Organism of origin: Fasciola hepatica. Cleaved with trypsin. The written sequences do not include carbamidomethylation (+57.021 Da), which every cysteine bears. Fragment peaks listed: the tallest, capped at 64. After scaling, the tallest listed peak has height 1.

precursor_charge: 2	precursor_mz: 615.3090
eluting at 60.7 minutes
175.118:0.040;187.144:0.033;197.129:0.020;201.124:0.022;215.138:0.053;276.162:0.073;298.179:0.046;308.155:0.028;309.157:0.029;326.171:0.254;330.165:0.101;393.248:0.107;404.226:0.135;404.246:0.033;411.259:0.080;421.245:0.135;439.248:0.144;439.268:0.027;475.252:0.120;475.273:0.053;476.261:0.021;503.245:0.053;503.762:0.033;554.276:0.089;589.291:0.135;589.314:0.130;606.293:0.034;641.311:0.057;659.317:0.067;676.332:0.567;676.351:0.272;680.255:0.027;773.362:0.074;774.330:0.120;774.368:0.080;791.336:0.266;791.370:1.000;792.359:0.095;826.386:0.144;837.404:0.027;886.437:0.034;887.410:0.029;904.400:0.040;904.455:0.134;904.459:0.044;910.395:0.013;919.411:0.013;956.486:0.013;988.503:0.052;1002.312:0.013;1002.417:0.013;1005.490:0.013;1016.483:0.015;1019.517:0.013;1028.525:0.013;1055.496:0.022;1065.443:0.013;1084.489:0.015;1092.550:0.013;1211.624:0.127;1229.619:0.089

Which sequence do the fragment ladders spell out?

The neutral mass is 1228.603 Da for the 2+ precursor at m/z 615.3090.

y ladder as read from the C-terminus, with water plus a proton (19.018) as the base:
y1 175.118: +156.100 = R
y2 276.162: +101.044 = T
y3 404.226: +128.064 = Q
y4 475.252: +71.026 = A
y5 589.314: +114.062 = N
y6 676.332: +87.018 = S
y7 791.370: +115.038 = D
y8 904.455: +113.085 = L/I
y9 1005.490: +101.035 = T
Whole peptide (MH+) minus the last y ion: 224.12 = an unresolved gap

b series from the N-terminal end, starting value H+ (1.007):
b? 326.171: +325.164 = an unresolved gap
b? 439.248: +113.077 = L/I
b? 554.276: +115.028 = D
b? 641.311: +87.035 = S
b? 826.386: +185.075 = perhaps A + N, or G + Q (order unknown)
b? 1055.496: +229.110 = perhaps Q + T (order unknown)
From the last b ion to the whole peptide (MH+ - H2O): 156.10 = R

These singly charged ions give only part of the sequence: {224.12}TLDSNAQTR. L = Leu or Ile.

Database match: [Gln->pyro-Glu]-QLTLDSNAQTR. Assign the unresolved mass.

Gap 224.12 -> [Gln->pyro-Glu]-QL (224.116)
Total: 1228.605 Da calculated, 1228.603 Da from the precursor.

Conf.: 99%
Peaks accounted for: 175.118 (y1) | 187.144 (int(LT-CO)) | 197.129 (a2) | 215.138 (int(LT)) | 276.162 (y2) | 298.179 (a3) | 308.155 (b3-H2O) | 326.171 (b3) | 330.165 (y6-NH3^2) | 404.226 (y3) | 411.259 (a4) | 421.245 (b4-H2O) | 439.248 (b4) | 475.252 (y4) | 503.245 (y9^2) | 554.276 (b5) | 589.314 (y5) | 606.293 (p-H2O^2) | 641.311 (b6) | 659.317 (y6-NH3) | 676.332 (y6) | 773.362 (y7-H2O) | 774.330 (y7-NH3) | 791.370 (y7) | 826.386 (b8) | 886.437 (y8-H2O) | 887.410 (y8-NH3) | 904.455 (y8) | 1005.490 (y9) | 1055.496 (b10)